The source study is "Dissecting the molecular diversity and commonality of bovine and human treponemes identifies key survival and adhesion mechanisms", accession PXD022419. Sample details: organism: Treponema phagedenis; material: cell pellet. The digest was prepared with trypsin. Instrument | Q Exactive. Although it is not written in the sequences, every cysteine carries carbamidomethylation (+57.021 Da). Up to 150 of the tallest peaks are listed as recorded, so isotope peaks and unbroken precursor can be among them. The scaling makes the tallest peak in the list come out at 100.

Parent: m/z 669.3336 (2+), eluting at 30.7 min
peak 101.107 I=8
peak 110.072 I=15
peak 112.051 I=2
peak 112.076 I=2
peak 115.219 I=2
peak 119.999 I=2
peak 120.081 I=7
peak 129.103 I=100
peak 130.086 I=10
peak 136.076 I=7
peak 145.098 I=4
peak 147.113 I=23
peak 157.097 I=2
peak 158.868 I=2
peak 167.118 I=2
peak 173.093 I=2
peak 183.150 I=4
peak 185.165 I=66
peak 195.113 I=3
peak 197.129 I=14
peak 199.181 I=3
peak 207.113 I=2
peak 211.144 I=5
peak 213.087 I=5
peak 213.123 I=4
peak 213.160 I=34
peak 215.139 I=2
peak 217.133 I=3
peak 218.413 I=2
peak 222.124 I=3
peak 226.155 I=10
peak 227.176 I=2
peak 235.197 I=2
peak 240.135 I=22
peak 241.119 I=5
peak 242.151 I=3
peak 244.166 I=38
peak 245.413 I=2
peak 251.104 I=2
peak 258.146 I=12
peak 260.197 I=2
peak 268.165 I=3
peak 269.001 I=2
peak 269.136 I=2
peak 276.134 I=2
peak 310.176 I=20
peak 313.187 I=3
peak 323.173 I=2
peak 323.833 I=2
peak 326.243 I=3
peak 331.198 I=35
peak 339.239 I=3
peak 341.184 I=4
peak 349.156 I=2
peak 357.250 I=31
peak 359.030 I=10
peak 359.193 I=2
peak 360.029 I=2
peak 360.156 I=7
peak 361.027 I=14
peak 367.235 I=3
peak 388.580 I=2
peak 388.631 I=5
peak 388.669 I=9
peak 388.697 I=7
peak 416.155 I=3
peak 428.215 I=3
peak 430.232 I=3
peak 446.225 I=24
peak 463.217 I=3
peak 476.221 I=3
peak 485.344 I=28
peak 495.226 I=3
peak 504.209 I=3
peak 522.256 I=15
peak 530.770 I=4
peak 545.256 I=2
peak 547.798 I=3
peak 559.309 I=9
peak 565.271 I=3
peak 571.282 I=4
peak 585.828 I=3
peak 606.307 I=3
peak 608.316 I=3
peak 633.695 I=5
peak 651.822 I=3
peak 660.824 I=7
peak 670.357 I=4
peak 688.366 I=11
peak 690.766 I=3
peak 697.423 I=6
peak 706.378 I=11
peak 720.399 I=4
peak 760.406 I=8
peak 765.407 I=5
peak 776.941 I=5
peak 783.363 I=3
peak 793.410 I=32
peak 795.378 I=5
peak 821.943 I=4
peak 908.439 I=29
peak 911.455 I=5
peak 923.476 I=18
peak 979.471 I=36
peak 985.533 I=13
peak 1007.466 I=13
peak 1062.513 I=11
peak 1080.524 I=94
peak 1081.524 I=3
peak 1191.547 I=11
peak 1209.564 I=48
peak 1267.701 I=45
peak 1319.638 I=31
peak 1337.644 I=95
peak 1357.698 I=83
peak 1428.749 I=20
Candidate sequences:
1. KETADSFIDSPK (near certain)
Precursor error: +1.2 ppm
Explained intensity: 45%
Backbone bonds with an ion: 11 of 11
From protein: ParB/RepB/Spo0J family partition protein (parB, A0A0B7GWC7)
Measured neutral mass: 1336.653 Da
Residues the ladder does not order: none
Assigned peaks: [(101.107, "a1"), (120.081, "imm F"), (129.103, "y1-H2O"), (130.086, "y1-NH3"), (147.113, "y1"), (226.155, "y2-H2O"), (240.135, "b2-H2O"), (241.119, "b2-NH3"), (244.166, "y2"), (258.146, "b2"), (313.187, "y3-H2O"), (331.198, "y3"), (341.184, "b3-H2O"), (359.193, "b3"), (388.697, "y7-NH3++"), (428.215, "y4-H2O"), (430.232, "b4"), (446.225, "y4"), (463.217, "int. DSFI"), (545.256, "b5"), (559.309, "y5"), (660.824, "p-NH3++"), (688.366, "y6-H2O"), (706.378, "y6"), (793.410, "y7"), (908.439, "y8"), (979.471, "y9"), (1007.466, "b9"), (1062.513, "y10-H2O"), (1080.524, "y10"), (1081.524, "y10 isotope"), (1191.547, "b11"), (1209.564, "y11")]